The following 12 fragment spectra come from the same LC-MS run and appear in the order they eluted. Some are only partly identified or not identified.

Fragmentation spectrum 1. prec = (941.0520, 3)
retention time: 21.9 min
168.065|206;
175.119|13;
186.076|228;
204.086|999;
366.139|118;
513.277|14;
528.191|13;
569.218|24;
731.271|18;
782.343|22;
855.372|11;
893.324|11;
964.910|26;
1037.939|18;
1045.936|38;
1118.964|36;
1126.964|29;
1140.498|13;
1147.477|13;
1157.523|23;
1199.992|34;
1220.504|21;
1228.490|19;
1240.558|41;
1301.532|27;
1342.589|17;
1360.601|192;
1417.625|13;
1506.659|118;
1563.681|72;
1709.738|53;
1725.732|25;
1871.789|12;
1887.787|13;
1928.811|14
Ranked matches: unknown

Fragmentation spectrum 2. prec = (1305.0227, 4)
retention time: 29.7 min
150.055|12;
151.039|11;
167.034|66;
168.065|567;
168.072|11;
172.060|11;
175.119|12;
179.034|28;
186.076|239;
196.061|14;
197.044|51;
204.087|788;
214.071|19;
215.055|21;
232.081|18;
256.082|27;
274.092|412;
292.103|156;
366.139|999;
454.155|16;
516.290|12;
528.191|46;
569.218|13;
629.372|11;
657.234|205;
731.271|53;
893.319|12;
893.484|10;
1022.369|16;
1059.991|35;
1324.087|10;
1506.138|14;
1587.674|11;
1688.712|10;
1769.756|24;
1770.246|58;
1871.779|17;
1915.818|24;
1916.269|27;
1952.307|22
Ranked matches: no reliable match

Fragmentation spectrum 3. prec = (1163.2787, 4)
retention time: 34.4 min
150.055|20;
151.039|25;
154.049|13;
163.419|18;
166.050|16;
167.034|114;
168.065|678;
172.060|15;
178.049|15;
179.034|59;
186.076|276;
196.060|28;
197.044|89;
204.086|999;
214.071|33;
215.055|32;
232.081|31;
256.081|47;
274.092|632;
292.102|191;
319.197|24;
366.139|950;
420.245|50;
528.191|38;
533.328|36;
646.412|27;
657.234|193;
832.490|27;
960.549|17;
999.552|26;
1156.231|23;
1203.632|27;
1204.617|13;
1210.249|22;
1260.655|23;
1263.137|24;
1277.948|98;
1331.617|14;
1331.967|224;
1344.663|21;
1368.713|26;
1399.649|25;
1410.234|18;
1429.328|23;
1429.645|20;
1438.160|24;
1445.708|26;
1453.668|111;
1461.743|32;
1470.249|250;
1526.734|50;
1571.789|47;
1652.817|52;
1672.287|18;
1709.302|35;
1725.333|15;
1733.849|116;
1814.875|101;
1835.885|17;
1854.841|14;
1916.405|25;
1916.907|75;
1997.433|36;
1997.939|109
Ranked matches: unidentified

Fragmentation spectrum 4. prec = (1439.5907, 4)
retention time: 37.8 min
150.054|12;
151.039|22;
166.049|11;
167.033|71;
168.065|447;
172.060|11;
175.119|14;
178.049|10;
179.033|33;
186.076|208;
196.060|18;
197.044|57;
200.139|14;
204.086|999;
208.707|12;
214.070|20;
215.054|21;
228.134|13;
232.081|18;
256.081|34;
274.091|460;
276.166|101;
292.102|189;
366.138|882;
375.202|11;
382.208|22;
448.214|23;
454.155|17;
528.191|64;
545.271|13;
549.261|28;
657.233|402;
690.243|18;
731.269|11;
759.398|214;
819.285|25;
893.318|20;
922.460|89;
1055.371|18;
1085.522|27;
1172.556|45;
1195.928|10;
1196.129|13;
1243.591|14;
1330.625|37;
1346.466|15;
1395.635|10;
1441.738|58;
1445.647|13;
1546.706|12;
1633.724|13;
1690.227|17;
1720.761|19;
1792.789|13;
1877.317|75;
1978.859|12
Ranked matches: {"QVFPGLNYC[Carbamidomethyl]TSGAYSNASSTDSASYYPLTGDTR + an N-glycan of composition HexNAc4Hex5NeuAc2 (+2204.772 Da) (site open)": "strong"}
Matched peaks: {"175.12": "y1", "276.17": "y2", "448.21": "y4", "549.26": "y5", "759.40": "y7", "922.46": "y8", "1085.52": "y9", "1172.56": "y10", "1243.59": "y11", "1330.63": "y12", "1445.65": "y13", "1546.71": "y14", "1633.72": "y15", "1720.76": "y16", "228.13": "b2", "375.20": "b3", "1395.64": "b13", "200.14": "a2", "168.07": "oxonium HexNAc-2H2O", "186.08": "oxonium HexNAc-H2O", "204.09": "oxonium HexNAc", "274.09": "oxonium NeuAc-H2O", "292.10": "oxonium NeuAc", "366.14": "oxonium HexHexNAc", "528.19": "oxonium Hex2HexNAc", "657.23": "oxonium HexHexNAcNeuAc", "1877.32": "Y1++", "1978.86": "Y2++", "382.21": "internal-PGLN", "545.27": "internal-PGLNY"}

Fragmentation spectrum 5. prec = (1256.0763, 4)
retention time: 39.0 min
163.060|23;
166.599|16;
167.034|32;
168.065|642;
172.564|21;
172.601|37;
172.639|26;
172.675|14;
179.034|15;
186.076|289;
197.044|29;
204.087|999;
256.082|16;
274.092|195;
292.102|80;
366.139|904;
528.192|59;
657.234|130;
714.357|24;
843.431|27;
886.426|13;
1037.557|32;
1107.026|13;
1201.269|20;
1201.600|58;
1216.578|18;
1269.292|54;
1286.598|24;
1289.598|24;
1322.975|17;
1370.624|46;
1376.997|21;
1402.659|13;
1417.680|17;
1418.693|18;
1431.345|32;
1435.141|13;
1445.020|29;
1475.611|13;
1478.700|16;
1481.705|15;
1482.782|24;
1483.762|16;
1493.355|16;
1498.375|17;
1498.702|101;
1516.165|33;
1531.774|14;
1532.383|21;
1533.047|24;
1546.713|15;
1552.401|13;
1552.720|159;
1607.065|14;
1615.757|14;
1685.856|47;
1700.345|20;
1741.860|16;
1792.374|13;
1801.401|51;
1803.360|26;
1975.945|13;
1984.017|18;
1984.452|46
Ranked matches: unknown

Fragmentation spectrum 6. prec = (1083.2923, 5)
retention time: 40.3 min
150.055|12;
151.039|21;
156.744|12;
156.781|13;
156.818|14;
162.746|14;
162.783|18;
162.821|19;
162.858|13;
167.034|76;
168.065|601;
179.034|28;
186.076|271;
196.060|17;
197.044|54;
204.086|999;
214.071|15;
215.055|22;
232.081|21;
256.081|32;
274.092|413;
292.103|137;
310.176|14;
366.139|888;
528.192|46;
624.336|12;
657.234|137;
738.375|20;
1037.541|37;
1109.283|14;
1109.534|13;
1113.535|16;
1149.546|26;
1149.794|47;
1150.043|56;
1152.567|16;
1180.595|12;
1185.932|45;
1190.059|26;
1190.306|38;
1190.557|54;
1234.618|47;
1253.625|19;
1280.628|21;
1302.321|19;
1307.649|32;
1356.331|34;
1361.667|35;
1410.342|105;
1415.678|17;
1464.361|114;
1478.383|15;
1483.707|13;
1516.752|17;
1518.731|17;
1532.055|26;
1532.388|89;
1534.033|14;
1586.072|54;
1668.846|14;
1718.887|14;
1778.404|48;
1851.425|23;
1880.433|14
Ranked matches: {"EEQFN[Glycan:HexNAc4Hex5Fuc1NeuAc1]STFRVVSVLTVVHQDWLNGKEYK": "strong"}
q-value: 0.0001
Matched peaks: {"310.18": "y2", "624.34": "y5", "738.38": "y6", "1037.54": "y8", "1152.57": "y9", "1280.63": "y10", "1516.75": "y12", "168.07": "oxonium HexNAc-2H2O", "186.08": "oxonium HexNAc-H2O", "204.09": "oxonium HexNAc", "274.09": "oxonium NeuAc-H2O", "292.10": "oxonium NeuAc", "366.14": "oxonium HexHexNAc", "528.19": "oxonium Hex2HexNAc", "657.23": "oxonium HexHexNAcNeuAc", "1185.93": "Y1+++", "1234.62": "Y1+Fuc+++", "1253.63": "Y2+++", "1307.65": "Y3+++", "1361.67": "Y4+++", "1415.68": "Y5+++", "1778.40": "Y1++", "1851.43": "Y1+Fuc++"}

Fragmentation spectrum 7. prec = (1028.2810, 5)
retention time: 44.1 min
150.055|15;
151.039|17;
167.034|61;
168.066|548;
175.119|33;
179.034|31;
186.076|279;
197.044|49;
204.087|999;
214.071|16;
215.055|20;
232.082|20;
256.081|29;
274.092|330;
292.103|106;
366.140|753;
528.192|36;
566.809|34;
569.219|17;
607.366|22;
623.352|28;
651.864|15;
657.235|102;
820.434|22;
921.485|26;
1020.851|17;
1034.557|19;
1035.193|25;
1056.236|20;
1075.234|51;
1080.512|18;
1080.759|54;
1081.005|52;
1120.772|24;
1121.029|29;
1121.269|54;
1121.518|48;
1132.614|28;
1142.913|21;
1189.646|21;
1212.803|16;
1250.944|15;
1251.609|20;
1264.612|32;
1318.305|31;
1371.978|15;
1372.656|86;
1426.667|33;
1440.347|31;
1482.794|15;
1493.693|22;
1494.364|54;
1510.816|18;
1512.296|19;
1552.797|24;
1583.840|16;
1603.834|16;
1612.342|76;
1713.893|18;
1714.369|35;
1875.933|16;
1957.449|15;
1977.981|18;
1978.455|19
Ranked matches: no reliable match

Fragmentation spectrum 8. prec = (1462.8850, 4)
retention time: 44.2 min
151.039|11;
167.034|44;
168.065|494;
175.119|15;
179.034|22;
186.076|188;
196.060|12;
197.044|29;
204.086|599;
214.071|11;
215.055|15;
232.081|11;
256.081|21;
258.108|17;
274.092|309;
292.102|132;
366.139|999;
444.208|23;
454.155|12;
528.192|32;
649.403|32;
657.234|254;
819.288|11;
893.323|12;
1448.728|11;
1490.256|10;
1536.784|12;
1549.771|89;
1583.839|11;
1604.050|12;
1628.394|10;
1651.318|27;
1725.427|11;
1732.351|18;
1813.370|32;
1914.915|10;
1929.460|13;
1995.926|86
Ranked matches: unassigned

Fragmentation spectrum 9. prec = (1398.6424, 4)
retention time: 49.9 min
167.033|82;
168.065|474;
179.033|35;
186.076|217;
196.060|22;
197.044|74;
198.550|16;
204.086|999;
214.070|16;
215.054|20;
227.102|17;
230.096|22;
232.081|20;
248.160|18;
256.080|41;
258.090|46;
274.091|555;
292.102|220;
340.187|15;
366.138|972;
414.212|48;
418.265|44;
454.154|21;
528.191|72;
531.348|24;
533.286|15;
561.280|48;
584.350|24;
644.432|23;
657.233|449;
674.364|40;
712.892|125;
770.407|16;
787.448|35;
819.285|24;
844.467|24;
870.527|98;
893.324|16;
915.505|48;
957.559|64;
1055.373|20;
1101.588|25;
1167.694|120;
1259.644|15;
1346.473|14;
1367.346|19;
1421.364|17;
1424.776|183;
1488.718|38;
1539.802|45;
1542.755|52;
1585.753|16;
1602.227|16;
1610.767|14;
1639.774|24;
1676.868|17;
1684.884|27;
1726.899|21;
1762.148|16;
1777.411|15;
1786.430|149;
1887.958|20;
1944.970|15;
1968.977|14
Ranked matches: {"LYHFLLGAWSLNATELDPC[Carbamidomethyl]PLSPELLGLTK, glycosylated (about 2223 Da of glycan, composition uncertain)": "strong"}
Matched peaks: {"248.16": "y2", "418.27": "y4", "531.35": "y5", "644.43": "y6", "870.53": "y8", "957.56": "y9", "1167.69": "y11", "584.35": "y11++", "1424.78": "y13", "712.89": "y13++", "1539.80": "y14", "770.41": "y14++", "414.21": "b3", "561.28": "b4", "674.36": "b5", "787.45": "b6", "844.47": "b7", "915.51": "b8", "1101.59": "b9", "1944.97": "b17", "533.29": "a4", "168.07": "oxonium HexNAc-2H2O", "186.08": "oxonium HexNAc-H2O", "204.09": "oxonium HexNAc", "366.14": "oxonium HexHexNAc", "528.19": "oxonium Hex2HexNAc", "1684.88": "Y0++", "1786.43": "Y1++", "1887.96": "Y2++", "1968.98": "Y3++", "227.10": "internal-PE", "230.10": "internal-PC[Carbamidomethyl]-CO", "258.09": "internal-PC[Carbamidomethyl]", "340.19": "internal-PEL"}

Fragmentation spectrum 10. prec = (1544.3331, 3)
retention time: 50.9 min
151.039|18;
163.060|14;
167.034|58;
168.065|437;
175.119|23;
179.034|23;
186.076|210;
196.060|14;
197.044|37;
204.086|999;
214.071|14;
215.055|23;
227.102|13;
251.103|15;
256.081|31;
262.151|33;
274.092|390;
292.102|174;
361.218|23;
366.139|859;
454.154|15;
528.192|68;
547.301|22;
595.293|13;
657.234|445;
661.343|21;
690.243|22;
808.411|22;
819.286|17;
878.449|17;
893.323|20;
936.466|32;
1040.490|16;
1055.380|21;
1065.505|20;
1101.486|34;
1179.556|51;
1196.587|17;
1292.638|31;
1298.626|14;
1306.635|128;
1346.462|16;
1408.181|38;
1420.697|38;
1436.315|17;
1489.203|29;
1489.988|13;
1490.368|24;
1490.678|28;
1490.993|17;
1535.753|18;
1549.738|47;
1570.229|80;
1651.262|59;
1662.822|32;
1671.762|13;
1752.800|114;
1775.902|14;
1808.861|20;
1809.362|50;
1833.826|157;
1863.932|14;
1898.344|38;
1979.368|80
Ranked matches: {"MLNTSSLLEQLNEQFNWVSR plus an N-glycan near 2222 Da; its composition is open": "strong"}
Matched peaks: {"175.12": "y1", "262.15": "y2", "361.22": "y3", "547.30": "y4", "661.34": "y5", "808.41": "y6", "936.47": "y7", "1065.51": "y8", "1179.56": "y9", "1292.64": "y10", "1420.70": "y11", "1549.74": "y12", "1662.82": "y13", "1775.90": "y14", "168.07": "oxonium HexNAc-2H2O", "186.08": "oxonium HexNAc-H2O", "204.09": "oxonium HexNAc", "274.09": "oxonium NeuAc-H2O", "292.10": "oxonium NeuAc", "366.14": "oxonium HexHexNAc", "528.19": "oxonium Hex2HexNAc", "657.23": "oxonium HexHexNAcNeuAc", "1306.64": "Y1++", "1408.18": "Y2++", "1489.20": "Y3++", "1570.23": "Y4++", "1651.26": "Y5++"}

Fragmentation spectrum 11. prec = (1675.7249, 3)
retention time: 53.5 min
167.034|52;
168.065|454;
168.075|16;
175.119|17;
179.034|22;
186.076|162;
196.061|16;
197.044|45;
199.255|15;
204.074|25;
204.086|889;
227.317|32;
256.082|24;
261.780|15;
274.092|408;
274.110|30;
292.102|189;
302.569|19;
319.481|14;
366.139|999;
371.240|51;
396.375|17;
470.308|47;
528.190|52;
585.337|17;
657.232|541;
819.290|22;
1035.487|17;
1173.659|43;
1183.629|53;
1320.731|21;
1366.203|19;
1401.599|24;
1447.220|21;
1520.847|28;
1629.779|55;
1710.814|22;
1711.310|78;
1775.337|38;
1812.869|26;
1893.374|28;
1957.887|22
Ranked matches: {"VSN[Glycan:HexNAc5Hex6NeuAc3]QTLSLFFTVLQDVPVR at M+1": "strong"}
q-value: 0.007
Matched peaks: {"175.12": "y1", "371.24": "y3", "470.31": "y4", "585.34": "y5", "1173.66": "y10", "1320.73": "y11", "1520.85": "y13", "168.07": "oxonium HexNAc-2H2O", "186.08": "oxonium HexNAc-H2O", "204.09": "oxonium HexNAc", "274.09": "oxonium NeuAc-H2O", "292.10": "oxonium NeuAc", "366.14": "oxonium HexHexNAc", "528.19": "oxonium Hex2HexNAc", "657.23": "oxonium HexHexNAcNeuAc", "1183.63": "Y1++", "1366.20": "Y3++", "1447.22": "Y4++"}

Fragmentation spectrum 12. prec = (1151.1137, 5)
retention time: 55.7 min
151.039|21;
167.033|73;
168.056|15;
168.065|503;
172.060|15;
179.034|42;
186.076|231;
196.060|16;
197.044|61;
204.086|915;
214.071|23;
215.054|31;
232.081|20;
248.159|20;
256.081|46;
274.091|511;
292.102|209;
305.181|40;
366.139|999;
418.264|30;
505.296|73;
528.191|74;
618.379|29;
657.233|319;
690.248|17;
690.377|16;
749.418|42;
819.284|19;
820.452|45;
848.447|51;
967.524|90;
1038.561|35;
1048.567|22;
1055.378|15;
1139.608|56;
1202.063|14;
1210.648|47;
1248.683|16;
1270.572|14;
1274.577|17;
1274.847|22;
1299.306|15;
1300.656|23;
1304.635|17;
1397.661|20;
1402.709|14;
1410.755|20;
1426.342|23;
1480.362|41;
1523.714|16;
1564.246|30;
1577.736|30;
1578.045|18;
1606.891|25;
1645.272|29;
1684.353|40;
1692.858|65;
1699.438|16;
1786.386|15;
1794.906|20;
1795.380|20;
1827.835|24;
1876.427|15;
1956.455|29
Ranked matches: {"QLAHQSN[Glycan:HexNAc5Hex6NeuAc2]STNIFFSPVSIATAFAMLSLGTK": "strong"}
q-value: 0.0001
Matched peaks: {"248.16": "y2", "305.18": "y3", "418.26": "y4", "505.30": "y5", "618.38": "y6", "749.42": "y7", "820.45": "y8", "967.52": "y9", "1038.56": "y10", "1139.61": "y11", "1210.65": "y12", "1410.76": "y14", "1606.89": "y16", "168.07": "oxonium HexNAc-2H2O", "186.08": "oxonium HexNAc-H2O", "204.09": "oxonium HexNAc", "274.09": "oxonium NeuAc-H2O", "292.10": "oxonium NeuAc", "366.14": "oxonium HexHexNAc", "528.19": "oxonium Hex2HexNAc", "657.23": "oxonium HexHexNAcNeuAc", "1304.64": "Y4+++", "1692.86": "Y1++", "1956.46": "Y4++"}

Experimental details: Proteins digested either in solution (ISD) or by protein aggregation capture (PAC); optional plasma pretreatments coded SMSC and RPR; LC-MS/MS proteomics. The sample: material: plasma. Proteins were proteolysed with trypsin. The fragmentation method was HCD.